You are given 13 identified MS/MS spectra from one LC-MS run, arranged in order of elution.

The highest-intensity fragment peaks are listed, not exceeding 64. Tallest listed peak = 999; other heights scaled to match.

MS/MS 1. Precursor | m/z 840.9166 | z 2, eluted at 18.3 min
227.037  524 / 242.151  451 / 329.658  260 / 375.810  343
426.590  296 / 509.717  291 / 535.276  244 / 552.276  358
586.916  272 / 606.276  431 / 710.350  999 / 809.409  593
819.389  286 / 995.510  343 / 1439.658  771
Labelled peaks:
ion	m/z
b2	242.151
y4	552.276
y6	710.350
y7	809.409
y9	995.510
y13	1439.658
Suggested sequence: IQSDQNSVVGTNYQK
How sure: 90%
Precursor neutral mass: 1679.819 Da | Order taken from the database: I1-Q2, S3-N6, S7-V8, G10-T11, N12-K15

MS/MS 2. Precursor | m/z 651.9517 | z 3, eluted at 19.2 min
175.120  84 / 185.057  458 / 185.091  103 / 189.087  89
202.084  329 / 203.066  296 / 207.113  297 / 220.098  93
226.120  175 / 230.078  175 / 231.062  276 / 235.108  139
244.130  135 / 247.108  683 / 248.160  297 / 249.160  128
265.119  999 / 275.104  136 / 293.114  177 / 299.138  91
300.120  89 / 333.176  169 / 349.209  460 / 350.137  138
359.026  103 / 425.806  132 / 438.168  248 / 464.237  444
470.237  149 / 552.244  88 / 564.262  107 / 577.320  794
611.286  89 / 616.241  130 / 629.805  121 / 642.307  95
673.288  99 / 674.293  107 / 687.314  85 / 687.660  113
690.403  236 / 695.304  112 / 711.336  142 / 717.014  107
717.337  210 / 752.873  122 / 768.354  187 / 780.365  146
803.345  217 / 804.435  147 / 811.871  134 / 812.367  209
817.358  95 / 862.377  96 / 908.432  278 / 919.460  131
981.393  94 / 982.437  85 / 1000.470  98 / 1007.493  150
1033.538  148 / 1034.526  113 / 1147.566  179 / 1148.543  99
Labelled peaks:
ion	m/z
a2	203.066
b2	231.062
y3	333.176
y4	470.237
y9-NH3^2	564.262
y10^2	629.805
y11^2	711.336
y12^2	768.354
y6	780.365
y13-NH3^2	803.345
y13^2	811.871
y13^2 isotope	812.367
y7	908.432
y8	1007.493
Suggested sequence: DDTSNYNHVQYFHGEK
How sure: 99%
Precursor neutral mass: 1952.833 Da | Order taken from the database: N7-H8, Y11-F12, G14-K16
Probable co-eluting peptide: EYYADDKNTNDKNNDNIIDTTK, 4+, precursor 651.80. Ions: y2 248.160, b2 293.114, y3 349.209, y4 464.237, y5 577.320, y6 690.403, y10 1147.566

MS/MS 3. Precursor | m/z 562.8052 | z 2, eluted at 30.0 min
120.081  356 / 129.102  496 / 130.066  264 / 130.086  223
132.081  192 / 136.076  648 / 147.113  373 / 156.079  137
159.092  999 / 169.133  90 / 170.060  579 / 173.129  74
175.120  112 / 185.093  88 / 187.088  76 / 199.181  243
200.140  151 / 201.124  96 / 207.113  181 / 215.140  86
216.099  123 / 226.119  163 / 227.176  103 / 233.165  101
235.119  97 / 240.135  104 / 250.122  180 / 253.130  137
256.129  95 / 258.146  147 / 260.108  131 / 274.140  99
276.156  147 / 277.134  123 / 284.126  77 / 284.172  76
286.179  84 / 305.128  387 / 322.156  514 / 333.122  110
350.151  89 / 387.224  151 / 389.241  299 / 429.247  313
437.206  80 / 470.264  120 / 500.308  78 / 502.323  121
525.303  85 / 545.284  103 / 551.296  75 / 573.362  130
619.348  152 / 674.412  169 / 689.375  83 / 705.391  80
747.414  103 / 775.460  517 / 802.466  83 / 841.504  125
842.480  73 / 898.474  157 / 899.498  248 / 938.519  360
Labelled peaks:
ion	m/z
y1-H2O	129.102
y1-NH3	130.086
immonium Y	136.076
y1	147.113
immonium W	159.092
int TTA-H2O	256.129
y2-H2O	258.146
int TTA	274.140
y2	276.156
int TAI	286.179
a2	322.156
b2	350.151
int TTAI	387.224
y3	389.241
int YTTA	437.206
y4	502.323
y5	573.362
y6	674.412
y7	775.460
y8	938.519
Suggested sequence: WYTTAILEK
How sure: 99%
Precursor neutral mass: 1123.596 Da | Order taken from the database: none

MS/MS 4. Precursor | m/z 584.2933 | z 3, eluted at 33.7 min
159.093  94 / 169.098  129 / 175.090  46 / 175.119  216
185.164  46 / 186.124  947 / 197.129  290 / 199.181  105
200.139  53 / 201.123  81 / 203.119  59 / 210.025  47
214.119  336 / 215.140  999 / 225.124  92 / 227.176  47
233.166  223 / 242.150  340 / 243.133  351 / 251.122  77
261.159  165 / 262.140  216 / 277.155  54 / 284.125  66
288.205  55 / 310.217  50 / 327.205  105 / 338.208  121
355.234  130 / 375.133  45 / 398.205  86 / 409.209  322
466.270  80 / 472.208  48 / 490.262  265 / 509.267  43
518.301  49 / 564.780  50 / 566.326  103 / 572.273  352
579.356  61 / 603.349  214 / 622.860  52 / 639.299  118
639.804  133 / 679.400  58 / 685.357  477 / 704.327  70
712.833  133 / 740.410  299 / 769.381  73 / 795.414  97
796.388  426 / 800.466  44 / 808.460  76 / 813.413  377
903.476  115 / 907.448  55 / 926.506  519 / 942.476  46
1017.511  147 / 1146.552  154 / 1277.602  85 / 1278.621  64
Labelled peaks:
ion	m/z
y1	175.119
a2	186.124
b2	214.119
b3	327.205
int MEN	375.133
y4	490.262
y8^2	509.267
y9-H2O^2	564.780
y5	603.349
y10^2	639.299
y10^2 isotope	639.804
y11-NH3^2	704.327
y11^2	712.833
y6	740.410
y12^2	769.381
y7	903.476
y8	1017.511
y9	1146.552
y10	1277.602
Suggested sequence: NVLFMENYHLSIDR
How sure: 99%
Precursor neutral mass: 1749.858 Da | Order taken from the database: N1-V2, S11-D13
Probable co-eluting peptide: EIIQLYFDK, 2+, precursor 584.82. Ions: b2 243.133, y2 262.140, y3 409.209, y4 572.273, y5 685.357, y6 813.413, y7 926.506

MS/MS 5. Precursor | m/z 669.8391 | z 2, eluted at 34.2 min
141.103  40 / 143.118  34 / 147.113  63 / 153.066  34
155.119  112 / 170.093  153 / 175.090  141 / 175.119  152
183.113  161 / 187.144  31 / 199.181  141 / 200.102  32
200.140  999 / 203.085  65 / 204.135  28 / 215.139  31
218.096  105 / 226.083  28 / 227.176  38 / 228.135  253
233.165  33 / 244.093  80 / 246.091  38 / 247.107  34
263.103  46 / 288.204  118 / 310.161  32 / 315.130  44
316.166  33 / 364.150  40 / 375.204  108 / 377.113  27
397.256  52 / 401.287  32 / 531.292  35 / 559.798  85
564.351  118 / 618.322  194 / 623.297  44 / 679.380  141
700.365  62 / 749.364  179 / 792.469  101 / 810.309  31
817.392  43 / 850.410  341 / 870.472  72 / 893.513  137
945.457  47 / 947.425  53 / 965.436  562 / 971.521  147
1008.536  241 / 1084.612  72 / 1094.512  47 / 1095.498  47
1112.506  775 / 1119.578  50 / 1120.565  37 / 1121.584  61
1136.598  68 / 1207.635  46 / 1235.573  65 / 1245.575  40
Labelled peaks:
ion	m/z
a2	175.090
y1	175.119
b2	203.085
y2	288.204
int AQD	315.130
y3	401.287
y9-H2O^2	559.798
y4	564.351
y5	679.380
y6	792.469
y7	893.513
y8	1008.536
y9-NH3	1119.578
y9	1136.598
y10	1207.635
Suggested sequence: MAQDTLDYILR
How sure: 99%
Precursor neutral mass: 1337.664 Da | Order taken from the database: none
Probable co-eluting peptide: NLFDTMSNELR, 2+, precursor 670.32. Ions: b2 228.135, b3 375.204, y4 531.292, y5 618.322, y6 749.364, y7 850.410, y8 965.436, y9 1112.506

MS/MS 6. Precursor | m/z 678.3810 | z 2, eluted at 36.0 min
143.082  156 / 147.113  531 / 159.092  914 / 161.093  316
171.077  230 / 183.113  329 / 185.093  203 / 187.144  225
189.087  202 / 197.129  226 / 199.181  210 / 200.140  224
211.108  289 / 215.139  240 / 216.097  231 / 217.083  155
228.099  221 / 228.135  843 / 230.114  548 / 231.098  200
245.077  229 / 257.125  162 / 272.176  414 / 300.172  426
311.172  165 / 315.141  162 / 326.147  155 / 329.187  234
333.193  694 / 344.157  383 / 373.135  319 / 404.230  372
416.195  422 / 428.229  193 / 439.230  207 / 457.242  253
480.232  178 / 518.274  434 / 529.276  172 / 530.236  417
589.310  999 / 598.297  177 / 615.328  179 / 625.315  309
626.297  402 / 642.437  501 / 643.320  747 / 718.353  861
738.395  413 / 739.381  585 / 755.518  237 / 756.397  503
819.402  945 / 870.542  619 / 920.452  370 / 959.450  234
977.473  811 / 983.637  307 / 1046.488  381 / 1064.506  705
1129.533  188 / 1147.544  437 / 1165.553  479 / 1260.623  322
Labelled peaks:
ion	m/z
a2	217.083
b2	245.077
b3	373.135
y6	642.437
y7	755.518
y8	870.542
y9	983.637
Suggested sequence: DEQIDIGVVVIR
How sure: 90%
Precursor neutral mass: 1354.747 Da | Order taken from the database: D1-E2, G7-R12
Probable co-eluting peptide: INTQWLLTSGTTEANAWK, 3+, precursor 678.68. Ions: y1 147.113, b2 228.135, y2 333.193, y3 404.230, b4 457.242, y4 518.274, y5 589.310, b5 643.320, y6 718.353, y7 819.402, y8 920.452, y9 977.473, y10 1064.506, y11 1165.553

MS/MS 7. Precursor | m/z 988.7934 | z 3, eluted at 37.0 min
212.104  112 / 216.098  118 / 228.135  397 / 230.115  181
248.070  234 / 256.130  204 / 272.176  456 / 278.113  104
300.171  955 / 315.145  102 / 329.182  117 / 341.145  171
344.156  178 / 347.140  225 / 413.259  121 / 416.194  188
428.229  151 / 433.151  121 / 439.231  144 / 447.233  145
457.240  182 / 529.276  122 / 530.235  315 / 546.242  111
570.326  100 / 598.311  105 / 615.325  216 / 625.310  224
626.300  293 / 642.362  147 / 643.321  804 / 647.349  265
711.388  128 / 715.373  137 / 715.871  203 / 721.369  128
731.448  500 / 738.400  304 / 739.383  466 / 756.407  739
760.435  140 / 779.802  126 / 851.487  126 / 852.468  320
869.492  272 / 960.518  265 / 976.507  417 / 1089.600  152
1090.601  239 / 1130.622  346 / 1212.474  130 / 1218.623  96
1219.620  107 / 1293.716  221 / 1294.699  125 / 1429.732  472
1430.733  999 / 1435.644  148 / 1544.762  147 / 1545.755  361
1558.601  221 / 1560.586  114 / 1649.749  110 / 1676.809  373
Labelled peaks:
ion	m/z
b2	248.070
b3	347.140
y11^2	647.349
y6	731.448
b14^2	779.802
y8	960.518
y10	1130.622
b14	1558.601
Suggested sequence: SC(+57.02)VMSGYTHGAEYDIYGINDPFLQVK
How sure: 90%
Precursor neutral mass: 2963.358 Da | Order taken from the database: S1-C2, M4-D14, G17-I18, N19-D20, P21-K26
Probable co-eluting peptide: IWMDPNEISEISLANSR, 2+, precursor 987.99. Ions: b2 300.171, y4 447.233, b4 546.242, y7 760.435, y9 976.507, y10 1089.600, y13 1429.732, y14 1544.762

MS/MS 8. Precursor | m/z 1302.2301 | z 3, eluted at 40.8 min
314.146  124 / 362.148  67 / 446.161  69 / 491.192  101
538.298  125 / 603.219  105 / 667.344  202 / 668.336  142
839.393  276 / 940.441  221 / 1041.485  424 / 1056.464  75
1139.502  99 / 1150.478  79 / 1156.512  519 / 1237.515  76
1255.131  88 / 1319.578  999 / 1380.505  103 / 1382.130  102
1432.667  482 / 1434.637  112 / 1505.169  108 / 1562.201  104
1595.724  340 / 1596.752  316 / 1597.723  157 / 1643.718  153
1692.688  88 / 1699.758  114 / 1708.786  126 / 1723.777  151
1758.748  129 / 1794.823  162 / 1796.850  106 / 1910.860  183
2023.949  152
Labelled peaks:
ion	m/z
b5	491.192
y4	538.298
y5	667.344
y7	839.393
y8	940.441
y9	1041.485
y10	1156.512
y11	1319.578
y12	1432.667
y13	1595.724
y14	1723.777
y15	1794.823
Suggested sequence: SGNMTEYDNMC(+57.02)TLHDILDAQYIYDTTGDESYLR
How sure: 90%
Precursor neutral mass: 3903.668 Da | Order taken from the database: S1-T5, E6-D18, G27-D28, S30-R33

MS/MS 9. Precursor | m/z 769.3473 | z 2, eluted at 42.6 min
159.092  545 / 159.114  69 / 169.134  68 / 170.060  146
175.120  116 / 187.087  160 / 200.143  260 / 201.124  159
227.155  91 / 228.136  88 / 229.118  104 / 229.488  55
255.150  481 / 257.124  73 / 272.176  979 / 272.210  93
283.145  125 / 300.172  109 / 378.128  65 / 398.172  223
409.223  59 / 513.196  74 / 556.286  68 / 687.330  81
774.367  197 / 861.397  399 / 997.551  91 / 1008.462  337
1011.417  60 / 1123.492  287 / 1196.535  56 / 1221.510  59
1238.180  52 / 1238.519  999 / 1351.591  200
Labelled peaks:
ion	m/z
immonium W	159.092
y1	175.120
int ID-CO	201.124
int ID	229.118
a2	272.176
b2	300.172
y3	409.223
y4	556.286
y5	687.330
y6	774.367
y7	861.397
y8	1008.462
y9	1123.492
y10	1238.519
y11	1351.591
Suggested sequence: WIDDFSSMFFSR
How sure: 99%
Precursor neutral mass: 1536.680 Da | Order taken from the database: F10-S11

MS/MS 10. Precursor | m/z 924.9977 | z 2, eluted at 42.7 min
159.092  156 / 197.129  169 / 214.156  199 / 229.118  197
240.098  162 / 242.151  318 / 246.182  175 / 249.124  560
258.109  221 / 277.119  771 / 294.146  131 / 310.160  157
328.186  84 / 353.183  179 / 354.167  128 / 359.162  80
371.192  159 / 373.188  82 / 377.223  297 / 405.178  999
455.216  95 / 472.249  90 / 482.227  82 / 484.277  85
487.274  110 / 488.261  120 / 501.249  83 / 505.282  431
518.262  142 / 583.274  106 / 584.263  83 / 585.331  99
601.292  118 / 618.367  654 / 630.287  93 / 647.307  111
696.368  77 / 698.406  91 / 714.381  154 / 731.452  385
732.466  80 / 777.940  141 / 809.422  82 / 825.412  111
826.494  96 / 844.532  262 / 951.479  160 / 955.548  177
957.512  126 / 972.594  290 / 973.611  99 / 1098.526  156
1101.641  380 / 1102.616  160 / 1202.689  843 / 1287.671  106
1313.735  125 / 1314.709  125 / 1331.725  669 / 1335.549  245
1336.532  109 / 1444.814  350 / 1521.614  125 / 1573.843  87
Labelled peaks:
ion	m/z
int QL-CO	214.156
int EQ-H2O	240.098
int QL	242.151
y2	246.182
a2	249.124
int EQ	258.109
b2	277.119
int EQL-H2O	353.183
int EQL	371.192
y3	377.223
b3	405.178
int EQLL	484.277
y4-H2O	487.274
y4-NH3	488.261
y4	505.282
b4	518.262
y5	618.367
b5	647.307
y6	731.452
y13-H2O^2	777.940
y7	844.532
y8	972.594
y9	1101.641
y10	1202.689
y11-NH3	1314.709
y11	1331.725
y12	1444.814
Suggested sequence: FEQLETEQLLLQMVK
How sure: 99%
Precursor neutral mass: 1847.981 Da | Order taken from the database: F1-E2, V14-K15

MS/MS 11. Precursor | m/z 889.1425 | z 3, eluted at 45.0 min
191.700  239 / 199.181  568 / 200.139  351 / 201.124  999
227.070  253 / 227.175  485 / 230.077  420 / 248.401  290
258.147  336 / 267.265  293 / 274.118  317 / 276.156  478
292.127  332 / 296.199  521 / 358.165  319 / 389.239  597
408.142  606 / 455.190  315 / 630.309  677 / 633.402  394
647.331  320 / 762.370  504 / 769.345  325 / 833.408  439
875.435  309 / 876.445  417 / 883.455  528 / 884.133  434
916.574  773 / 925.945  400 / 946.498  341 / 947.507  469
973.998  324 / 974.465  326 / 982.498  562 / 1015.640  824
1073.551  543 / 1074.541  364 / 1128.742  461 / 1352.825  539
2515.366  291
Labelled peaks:
ion	m/z
int IL-CO	199.181
int IS	201.124
int IL	227.175
b2	230.077
y2-H2O	258.147
y2	276.156
y3	389.239
b4-NH3	455.190
y11^2	633.402
b13^2	769.345
b15^2	875.435
prec-NH3^3	883.455
y8	916.574
b16^2	925.945
b17^2	982.498
y9	1015.640
b19-H2O^2	1073.551
y10	1128.742
y12	1352.825
Suggested sequence: NDNKNEELENISHLVTIVTILEK
How sure: 90%
Precursor neutral mass: 2664.406 Da | Order taken from the database: N1-D2, N3-I11, V18-I20, E22-K23

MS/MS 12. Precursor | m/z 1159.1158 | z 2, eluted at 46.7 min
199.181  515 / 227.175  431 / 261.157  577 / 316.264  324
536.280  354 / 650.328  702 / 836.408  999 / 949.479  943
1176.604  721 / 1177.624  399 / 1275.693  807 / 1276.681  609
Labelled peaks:
ion	m/z
a2	199.181
b2	227.175
y2	261.157
y4	536.280
y5	650.328
y6	836.408
y7	949.479
y9	1176.604
y10	1275.693
Suggested sequence: LLETETNQIVNILWNQFNK
How sure: 90%
Precursor neutral mass: 2316.217 Da | Order taken from the database: E3-I9, N11-I12, Q16-F17, N18-K19

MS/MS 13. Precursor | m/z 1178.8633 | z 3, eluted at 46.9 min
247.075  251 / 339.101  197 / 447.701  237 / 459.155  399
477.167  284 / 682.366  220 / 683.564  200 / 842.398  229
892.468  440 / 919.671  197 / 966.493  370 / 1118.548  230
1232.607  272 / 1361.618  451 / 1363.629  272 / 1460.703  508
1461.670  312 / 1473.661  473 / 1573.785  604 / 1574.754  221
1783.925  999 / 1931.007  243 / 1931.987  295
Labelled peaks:
ion	m/z
b2	247.075
b4-H2O	459.155
b4	477.167
y5	682.366
y6	842.398
y14^2	892.468
y8	1118.548
y11	1460.703
y12	1573.785
y14	1783.925
y15	1931.007
Suggested sequence: DMETLGYEEC(+57.02)NFDFPIIVENYLC(+57.02)HEQIR
How sure: 90%
Precursor neutral mass: 3533.568 Da | Order taken from the database: D1-M2, E3-T4, L5-D13, P15-I16, V18-N20, Y21-L22, H24-R28

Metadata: The study characterises S-adenosylmethionine synthetase (PfSAMS) of Plasmodium falciparum with a conditional knockdown and proximity-dependent biotin identification (BioID). Parasite lines expressing PfSAMS fused to GFP-BirA were biotin-labelled, and biotinylated proteins from schizonts or gametocytes were enriched on streptavidin and compared with controls to define the PfSAMS interaction network. Recorded for this sample: organism: Plasmodium falciparum; strain: NF54; extract: streptavidin pull-down of biotinylated proteins; method: nanoLC-MS/MS Orbitrap Exploris 480 DDA positive mode. Enzyme used for proteolysis: trypsin. Note that fragmentation was by HCD.